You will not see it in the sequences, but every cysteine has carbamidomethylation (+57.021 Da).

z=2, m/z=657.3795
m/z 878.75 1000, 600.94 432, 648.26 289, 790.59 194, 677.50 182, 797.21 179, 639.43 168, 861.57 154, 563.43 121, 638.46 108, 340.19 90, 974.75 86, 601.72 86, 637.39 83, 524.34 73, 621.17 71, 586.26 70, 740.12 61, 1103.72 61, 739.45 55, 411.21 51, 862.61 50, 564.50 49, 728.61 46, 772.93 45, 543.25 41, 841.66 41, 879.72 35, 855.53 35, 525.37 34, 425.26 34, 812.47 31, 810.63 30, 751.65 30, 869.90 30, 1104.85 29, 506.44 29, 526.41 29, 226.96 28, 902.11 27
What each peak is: 340.19 b3, 506.44 b5-H2O, 524.34 b5, 525.37 b5 isotope, 563.43 y5, 564.50 y5 isotope, 600.94 y11²⁺, 637.39 b6, 648.26 p-H2O²⁺, 677.50 y6, 751.65 b7, 790.59 y7, 861.57 y8, 862.61 y8 isotope, 974.75 y9, 1103.72 y10, 1104.85 y10 isotope
Top candidate: IPELAINPLGDR[Label:13C(6)] - 99%
Calculated mass: 1312.7446 Da
Cleavages seen: 7 of 11
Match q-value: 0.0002
Protein match: Calcineurin B homologous protein 1 (CHP1, Q99653)
Residues: 54-65
Observed mass: 1312.744 Da

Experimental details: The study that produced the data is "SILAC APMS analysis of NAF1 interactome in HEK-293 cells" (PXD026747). The sample comes from Homo sapiens. Sample conditions: strain: Flp-In T-REx 293; material: cells; time: 3 h induction. Cleavage enzyme: trypsin. Run on LTQ Orbitrap Elite. Expect fragment mass errors of up to 0.5 m/z.